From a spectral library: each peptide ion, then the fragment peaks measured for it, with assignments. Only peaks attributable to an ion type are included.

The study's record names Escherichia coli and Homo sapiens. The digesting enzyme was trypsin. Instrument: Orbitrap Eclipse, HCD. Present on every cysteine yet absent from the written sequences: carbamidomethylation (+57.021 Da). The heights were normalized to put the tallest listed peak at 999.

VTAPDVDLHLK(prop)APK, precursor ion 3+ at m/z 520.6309
129.102	209	y1-H2O
147.113	130	y1
173.128	412	a2
183.113	616	b2-H2O
201.123	320	b2
213.087	272	internal-PD
244.165	374	y2
254.150	231	b3-H2O
315.203	172	y3
427.182	225	internal-PDVD
430.246	223	y11+++
431.778	127	y7++
499.323	179	y4
538.827	212	y9++
596.339	197	y10++
612.407	232	y5
644.866	999	y11++
680.384	434	y12++
749.465	272	y6
862.548	127	y7
977.574	217	y8
1191.668	118	y10
Probability: 90%

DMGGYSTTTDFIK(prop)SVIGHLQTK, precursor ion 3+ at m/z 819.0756
120.081	322	imm(F)
129.102	175	y1-H2O
136.075	630	imm(Y)
219.080	999	a2
247.075	353	b2
248.160	160	y2
304.096	219	b3
361.118	290	b4
376.219	148	y3
489.305	169	y4
626.361	153	y5
683.385	564	y6
796.468	389	y7
872.486	244	y15++
895.538	180	y8
923.011	241	y16++
966.527	563	y17++
982.570	641	y9
1048.063	140	y18++
1105.081	439	y20++
1166.691	564	y10
1279.774	237	y11
1426.847	133	y12
1541.867	133	y13
Probability: 90%